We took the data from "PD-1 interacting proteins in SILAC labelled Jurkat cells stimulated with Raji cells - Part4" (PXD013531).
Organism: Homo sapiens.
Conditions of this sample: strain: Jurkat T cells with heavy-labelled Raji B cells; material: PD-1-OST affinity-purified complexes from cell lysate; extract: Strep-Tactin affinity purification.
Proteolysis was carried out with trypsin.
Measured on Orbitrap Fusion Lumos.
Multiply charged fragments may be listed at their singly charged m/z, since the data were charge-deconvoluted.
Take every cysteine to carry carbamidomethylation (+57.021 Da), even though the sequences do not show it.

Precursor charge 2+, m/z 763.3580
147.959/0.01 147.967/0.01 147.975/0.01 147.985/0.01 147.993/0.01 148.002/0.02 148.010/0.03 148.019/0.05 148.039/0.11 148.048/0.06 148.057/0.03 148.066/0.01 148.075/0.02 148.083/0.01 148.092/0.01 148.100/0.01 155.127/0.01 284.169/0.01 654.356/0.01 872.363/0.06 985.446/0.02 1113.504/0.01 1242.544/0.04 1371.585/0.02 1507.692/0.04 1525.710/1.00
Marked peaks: 155.127: y1, 284.169: y2, 654.356: y5, 872.363: b8, 985.446: b9, 1113.504: b10, 1242.544: b11, 1371.585: b12, 1525.710: precursor
Best match: R(+10.01)GDTSTEDIQEEK(+8.01) [90%]
Modifications: a heavy SILAC label on R1 and a heavy SILAC label on K13; Molecular formula: C47[13C]12H98N12[15N]6O28; Monoisotopic mass: 1524.7023 Da; Precursor mass error: -0.5 ppm; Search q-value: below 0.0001; From protein: C-myc promoter-binding protein (DENND4A, Q7Z401); Position in protein: 918-930; Residues whose order the peaks leave open: R1-D8